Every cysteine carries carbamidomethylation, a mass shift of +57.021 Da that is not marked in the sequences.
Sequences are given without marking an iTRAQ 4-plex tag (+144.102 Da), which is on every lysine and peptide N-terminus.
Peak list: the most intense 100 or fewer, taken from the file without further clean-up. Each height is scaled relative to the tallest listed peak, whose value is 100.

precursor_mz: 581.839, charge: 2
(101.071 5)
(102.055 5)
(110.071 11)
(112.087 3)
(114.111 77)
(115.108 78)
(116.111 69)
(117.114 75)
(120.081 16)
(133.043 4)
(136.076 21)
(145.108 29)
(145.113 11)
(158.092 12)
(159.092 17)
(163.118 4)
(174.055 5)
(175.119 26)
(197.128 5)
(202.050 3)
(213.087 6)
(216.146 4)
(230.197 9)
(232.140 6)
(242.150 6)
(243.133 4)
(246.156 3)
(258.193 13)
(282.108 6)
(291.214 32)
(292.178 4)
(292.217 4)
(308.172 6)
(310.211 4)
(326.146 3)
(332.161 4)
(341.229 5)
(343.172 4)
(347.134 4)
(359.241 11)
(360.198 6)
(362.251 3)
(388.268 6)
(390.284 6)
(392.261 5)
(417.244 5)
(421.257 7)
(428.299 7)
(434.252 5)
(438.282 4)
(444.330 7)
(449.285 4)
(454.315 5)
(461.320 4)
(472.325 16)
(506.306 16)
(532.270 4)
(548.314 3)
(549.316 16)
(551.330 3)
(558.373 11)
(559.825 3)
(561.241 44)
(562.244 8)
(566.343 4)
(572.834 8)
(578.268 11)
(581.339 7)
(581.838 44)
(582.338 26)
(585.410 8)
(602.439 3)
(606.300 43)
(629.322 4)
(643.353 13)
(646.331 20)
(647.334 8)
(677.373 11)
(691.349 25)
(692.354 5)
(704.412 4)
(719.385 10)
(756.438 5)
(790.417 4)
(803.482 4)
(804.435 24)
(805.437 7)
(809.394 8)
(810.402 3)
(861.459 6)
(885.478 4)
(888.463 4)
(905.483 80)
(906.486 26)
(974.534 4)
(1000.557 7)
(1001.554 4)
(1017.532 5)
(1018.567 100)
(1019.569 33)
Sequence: LTLLW[Dioxidation]QGR
Confidence: good, 90%
Alternatives: -
Monoisotopic mass: 1161.6628 Da | Matched intensity: 57% | Cleavages seen: 7 of 7 | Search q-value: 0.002 | Species: Mus musculus | Observed mass: 1161.663 Da | Order not fixed by the main ion series: none
What each peak is: 101.071 (imm(Q)) | 112.087 (imm(R-NH3)) | 114.111 (reporter) | 115.108 (reporter) | 116.111 (reporter) | 117.114 (reporter) | 145.108 (tag ion) | 158.092 (y1-NH3) | 159.092 (imm(W)) | 175.119 (y1) | 230.197 (a1) | 232.140 (y2) | 258.193 (b1) | 341.229 (b2-H2O) | 343.172 (y3-NH3) | 359.241 (b2) | 360.198 (y3) | 444.330 (a3) | 454.315 (b3-H2O) | 472.325 (b3) | 561.241 (y4-NH3) | 562.244 (y4-NH3 isotope) | 572.834 (precursor-H2O++) | 578.268 (y4) | 581.838 (precursor++) | 582.338 (precursor++ isotope) | 585.410 (b4) | 691.349 (y5) | 692.354 (y5 isotope) | 803.482 (b5) | 804.435 (y6) | 805.437 (y6 isotope) | 888.463 (y7-NH3) | 905.483 (y7) | 906.486 (y7 isotope)

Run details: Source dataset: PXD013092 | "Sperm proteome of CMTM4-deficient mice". The origin of the sample is Mus musculus. Sample conditions: material: sperm; itraq mix: Cmtm4 knockout and wild type. Protease used: trypsin. Mass spectrometer: Q Exactive.